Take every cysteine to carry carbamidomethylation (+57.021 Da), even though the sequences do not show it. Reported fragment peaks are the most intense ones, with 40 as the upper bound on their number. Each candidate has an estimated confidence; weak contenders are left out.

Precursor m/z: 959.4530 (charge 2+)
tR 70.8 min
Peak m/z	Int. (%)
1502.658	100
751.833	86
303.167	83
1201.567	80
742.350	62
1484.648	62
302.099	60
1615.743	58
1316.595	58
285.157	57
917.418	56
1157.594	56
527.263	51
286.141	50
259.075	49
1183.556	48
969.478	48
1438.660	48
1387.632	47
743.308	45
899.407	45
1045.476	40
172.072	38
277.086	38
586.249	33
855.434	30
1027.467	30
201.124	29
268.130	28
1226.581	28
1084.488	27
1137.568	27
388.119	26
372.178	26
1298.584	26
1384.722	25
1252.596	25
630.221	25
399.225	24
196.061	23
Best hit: EM(+15.99)EQNLRQGVDADINGL
Estimated probability: 0.99
Theoretical neutral mass: 1916.8898 Da; Share of listed intensity explained: 80%; Backbone bonds with an ion: 10 of 16; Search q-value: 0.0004; Species: Homo sapiens; Residues whose order the peaks leave open: E1-M2, E3-Q4, N5-L6, G9-V10, N15-L17
Ions assigned:
303.167	y3
1157.594	y11
1384.722	y13
277.086	b2
917.418	b7
1045.476	b8
1201.567	b10
1316.595	b11
1387.632	b12
1502.658	b13
751.833	b13^2
1615.743	b14
285.157	y3-H2O
286.141	y3-NH3
399.225	y4-NH3
259.075	b2-H2O
388.119	b3-H2O
630.221	b5-H2O
743.308	b6-H2O
899.407	b7-H2O
1027.467	b8-H2O
1084.488	b9-H2O
1137.568	b10-CH4SO
1183.556	b10-H2O
1252.596	b11-CH4SO
1298.584	b11-H2O
1438.660	b13-CH4SO
1484.648	b13-H2O
172.072	internal NG
302.099	internal DAD

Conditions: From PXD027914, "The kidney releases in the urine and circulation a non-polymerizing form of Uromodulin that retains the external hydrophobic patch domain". Species: Homo sapiens. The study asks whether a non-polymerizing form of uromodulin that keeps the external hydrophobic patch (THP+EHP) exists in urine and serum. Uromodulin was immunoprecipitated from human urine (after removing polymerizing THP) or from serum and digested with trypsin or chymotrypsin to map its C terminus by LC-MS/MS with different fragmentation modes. Experimental condition: method: Orbitrap Fusion Lumos, chymotrypsin digest, EThcD. Enzyme: chymotrypsin. Ion dissociation was performed by HCD.